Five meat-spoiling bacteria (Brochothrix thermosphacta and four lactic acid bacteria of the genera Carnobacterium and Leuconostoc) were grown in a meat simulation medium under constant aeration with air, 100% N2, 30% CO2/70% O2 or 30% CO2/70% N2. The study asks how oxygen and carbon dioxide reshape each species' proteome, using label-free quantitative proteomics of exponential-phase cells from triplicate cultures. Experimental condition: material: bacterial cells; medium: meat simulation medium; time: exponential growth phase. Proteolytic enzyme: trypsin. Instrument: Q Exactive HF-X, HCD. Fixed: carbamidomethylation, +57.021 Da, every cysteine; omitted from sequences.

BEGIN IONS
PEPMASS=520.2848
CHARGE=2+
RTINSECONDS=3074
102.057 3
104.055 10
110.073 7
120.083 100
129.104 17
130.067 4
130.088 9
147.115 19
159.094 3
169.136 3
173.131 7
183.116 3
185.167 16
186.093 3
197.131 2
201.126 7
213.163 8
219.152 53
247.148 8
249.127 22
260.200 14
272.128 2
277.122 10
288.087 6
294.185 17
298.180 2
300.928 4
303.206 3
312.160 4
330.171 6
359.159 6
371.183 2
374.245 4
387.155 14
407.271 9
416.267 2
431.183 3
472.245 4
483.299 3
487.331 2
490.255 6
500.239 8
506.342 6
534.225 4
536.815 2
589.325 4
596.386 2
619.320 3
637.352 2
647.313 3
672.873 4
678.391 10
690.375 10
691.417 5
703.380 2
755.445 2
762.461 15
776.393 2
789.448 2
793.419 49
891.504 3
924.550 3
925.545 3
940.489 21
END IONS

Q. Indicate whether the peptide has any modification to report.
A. Yes. Modification entry: deamidation on N3.

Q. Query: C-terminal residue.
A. It is lysine (K).

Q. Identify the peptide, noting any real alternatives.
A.
1. VFN(+0.98)GDVIFK	99%

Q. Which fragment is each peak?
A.
m/z 147.115: y1
m/z 294.185: y2
m/z 407.271: y3
m/z 506.342: y4
m/z 678.391: y6
m/z 793.419: y7
m/z 940.489: y8
m/z 247.148: b2
m/z 534.225: b5
m/z 129.104: y1-18
m/z 130.088: y1-17
m/z 776.393: y7-17
m/z 219.152: a2
m/z 185.167: int VI-28
m/z 213.163: int VI
m/z 272.128: int GDV
m/z 288.087: int N(+0.98)GD
m/z 387.155: int N(+0.98)GDV
m/z 120.083: immonium F

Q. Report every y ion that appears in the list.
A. y1, y2, y3, y4, y6, y7 and y8.

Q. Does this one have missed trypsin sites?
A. No site was missed.